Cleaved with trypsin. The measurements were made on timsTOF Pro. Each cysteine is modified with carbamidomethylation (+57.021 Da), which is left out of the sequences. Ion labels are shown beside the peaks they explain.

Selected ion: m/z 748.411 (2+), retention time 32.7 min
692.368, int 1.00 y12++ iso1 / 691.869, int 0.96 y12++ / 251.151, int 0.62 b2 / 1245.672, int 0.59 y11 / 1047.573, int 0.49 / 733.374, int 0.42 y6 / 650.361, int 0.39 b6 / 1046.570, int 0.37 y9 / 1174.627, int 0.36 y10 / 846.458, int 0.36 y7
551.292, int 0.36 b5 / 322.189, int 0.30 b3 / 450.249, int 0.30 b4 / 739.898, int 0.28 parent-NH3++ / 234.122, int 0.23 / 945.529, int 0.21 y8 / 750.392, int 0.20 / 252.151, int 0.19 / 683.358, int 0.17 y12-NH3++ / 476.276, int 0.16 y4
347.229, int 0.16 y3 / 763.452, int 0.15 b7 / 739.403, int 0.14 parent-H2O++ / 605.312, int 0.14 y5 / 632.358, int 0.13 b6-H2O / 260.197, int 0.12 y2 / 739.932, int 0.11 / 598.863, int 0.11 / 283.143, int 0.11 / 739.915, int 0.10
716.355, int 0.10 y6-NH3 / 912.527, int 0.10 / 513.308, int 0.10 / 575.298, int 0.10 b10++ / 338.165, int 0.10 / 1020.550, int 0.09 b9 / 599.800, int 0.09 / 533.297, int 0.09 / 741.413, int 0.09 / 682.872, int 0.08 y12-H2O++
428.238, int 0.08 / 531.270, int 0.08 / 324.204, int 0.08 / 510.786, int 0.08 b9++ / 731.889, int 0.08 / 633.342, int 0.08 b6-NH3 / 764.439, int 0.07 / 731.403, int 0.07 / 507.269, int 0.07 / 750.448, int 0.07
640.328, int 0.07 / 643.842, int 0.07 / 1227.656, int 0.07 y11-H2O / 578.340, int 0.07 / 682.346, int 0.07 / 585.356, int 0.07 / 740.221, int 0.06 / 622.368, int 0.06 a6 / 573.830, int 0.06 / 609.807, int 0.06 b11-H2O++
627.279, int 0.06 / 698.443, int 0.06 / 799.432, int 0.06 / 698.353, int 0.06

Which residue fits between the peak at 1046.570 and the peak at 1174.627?
The gap equals 128.057 and corresponds to glutamine (Q), which has a residue mass of 128.059.

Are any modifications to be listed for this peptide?
None to report.

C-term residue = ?
Residue: lysine (K).

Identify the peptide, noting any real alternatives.
LHAQTVLQEESLK
Estimated confidence: 0.99

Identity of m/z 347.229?
The ion at m/z 347.229 is y3, corresponding to the last 3 residues (SLK), charge 1+.

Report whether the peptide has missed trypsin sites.
The peptide contains none.

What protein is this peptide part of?
Calponin-homology (CH) domain-containing protein (EDS130_LOCUS31910, A0A815FA52, Adineta ricciae), residues 543 to 555 (other genes whose proteins hold it: 11).

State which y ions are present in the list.
y2, y3, y4, y5, y6, y7, y8, y9, y10, y11 and y12.